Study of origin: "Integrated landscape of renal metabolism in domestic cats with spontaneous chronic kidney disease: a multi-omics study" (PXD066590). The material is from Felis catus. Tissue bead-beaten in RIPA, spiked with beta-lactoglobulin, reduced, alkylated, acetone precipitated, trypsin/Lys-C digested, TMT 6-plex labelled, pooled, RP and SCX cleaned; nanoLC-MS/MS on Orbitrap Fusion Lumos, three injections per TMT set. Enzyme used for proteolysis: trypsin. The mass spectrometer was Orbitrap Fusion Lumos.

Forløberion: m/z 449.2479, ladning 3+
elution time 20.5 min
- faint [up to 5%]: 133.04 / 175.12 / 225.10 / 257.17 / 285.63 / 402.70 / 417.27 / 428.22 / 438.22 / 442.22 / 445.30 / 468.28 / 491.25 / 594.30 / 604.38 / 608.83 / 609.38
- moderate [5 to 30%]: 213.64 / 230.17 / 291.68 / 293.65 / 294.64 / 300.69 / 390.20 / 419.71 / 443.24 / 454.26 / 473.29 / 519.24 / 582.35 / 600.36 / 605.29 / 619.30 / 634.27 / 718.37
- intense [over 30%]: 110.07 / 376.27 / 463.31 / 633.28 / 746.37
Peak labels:
mz,ion
110.07,Imm-H
133.04,Imm-C(cam)
225.10,internal-HS
230.17,whole tag
291.68,y3-H2O²⁺
300.69,y3²⁺
376.27,y1
390.20,b1
442.22,b5²⁺
443.24,precursor-H2O³⁺
445.30,y2-H2O
463.31,y2
491.25,a2
519.24,b2
582.35,y3-H2O
600.36,y3
605.29,a3
633.28,b3
718.37,a4
746.37,b4
Candidate peptides:
1. [+229.1629]-C[+57.0215]ENLHSK[+229.1629]	very high
Modifications: a TMT 6/10/11-plex tag on the N-terminus, carbamidomethylation on C1 and a TMT 6/10/11-plex tag on K7
Theoretical neutral mass: 1344.7226 Da
Share of listed intensity explained: 83%
Backbone bonds with an ion: 6 of 6
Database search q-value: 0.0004
From protein: medium-chain acyl-CoA ligase (ACSM3, A0ABI7Z2V9)
Location: 188-194
Order not fixed by the main ion series: none